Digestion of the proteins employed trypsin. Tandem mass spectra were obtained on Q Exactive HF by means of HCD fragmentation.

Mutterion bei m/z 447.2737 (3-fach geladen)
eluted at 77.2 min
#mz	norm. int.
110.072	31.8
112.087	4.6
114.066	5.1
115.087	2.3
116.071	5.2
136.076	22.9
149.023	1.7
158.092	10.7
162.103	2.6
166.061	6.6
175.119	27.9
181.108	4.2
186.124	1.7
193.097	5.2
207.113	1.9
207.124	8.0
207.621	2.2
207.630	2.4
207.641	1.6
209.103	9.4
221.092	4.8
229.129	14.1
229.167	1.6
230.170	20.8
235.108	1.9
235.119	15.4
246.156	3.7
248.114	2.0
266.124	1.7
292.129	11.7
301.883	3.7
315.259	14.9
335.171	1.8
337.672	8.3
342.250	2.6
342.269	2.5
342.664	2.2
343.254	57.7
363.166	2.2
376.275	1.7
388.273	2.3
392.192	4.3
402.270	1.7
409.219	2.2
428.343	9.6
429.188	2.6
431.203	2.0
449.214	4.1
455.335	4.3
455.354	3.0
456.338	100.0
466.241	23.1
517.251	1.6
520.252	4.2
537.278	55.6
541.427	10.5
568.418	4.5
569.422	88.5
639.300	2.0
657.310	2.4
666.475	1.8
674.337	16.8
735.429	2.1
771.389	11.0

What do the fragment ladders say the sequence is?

The precursor ion (m/z 447.2737, charge 3+) has a neutral mass of 1338.799 Da.

For the y series, read from the C-terminus and start from water plus a proton (19.018):
y1 175.119: +156.101 = R
y2 246.156: +71.037 = A
y3 409.219: +163.063 = Y
y4 466.241: +57.022 = G
y5 537.278: +71.037 = A
y6 674.337: +137.059 = H
y7 771.389: +97.052 = P
The gap from the last y ion to the whole peptide (MH+) is 568.42, which corresponds to an unassigned stretch

Take a proton (1.007) as the start and read the b series from the N-terminus:
b1 343.254: +342.247 = L/I with the terminal +229.16
b2 456.338: +113.084 = L/I
b3 569.422: +113.084 = L/I
b4 666.475: +97.053 = P

The peptide comes out as [+229.1629]-LLLPHAGYAR, calculated mass 1338.797 Da. The steps do not tell L from I, so the letters chosen there are not shown by the ladders.

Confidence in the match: very high, 99%
Matched peaks: 456.338 = b2, 569.422 = b3, 343.254 = b1, 537.278 = y5, 110.072 = H immonium, 175.119 = y1, 466.241 = y4, 136.076 = Y immonium, 230.170 = cleaved tag, 674.337 = y6, 235.119 = int. PH, 315.259 = a1, 229.129 = y2-NH3, 292.129 = int. AGY, 771.389 = y7, 158.092 = y1-NH3, 541.427 = a3, 428.343 = a2, 209.103 = int. HA, 337.672 = y6^2+, 207.124 = int. PH-CO, 193.097 = int. GY-CO, 221.092 = int. GY, 112.087 = R-NH3 immonium, 392.192 = y3-NH3, 520.252 = y5-NH3, 181.108 = int. HA-CO, 449.214 = y4-NH3, 246.156 = y2, 429.188 = int. HAGY, 657.310 = y6-NH3, 363.166 = int. AGYA, 409.219 = y3, 207.113 = int. YA-CO, 235.108 = int. YA, 666.475 = b4, 402.270 = b5^2+, 266.124 = int. HAG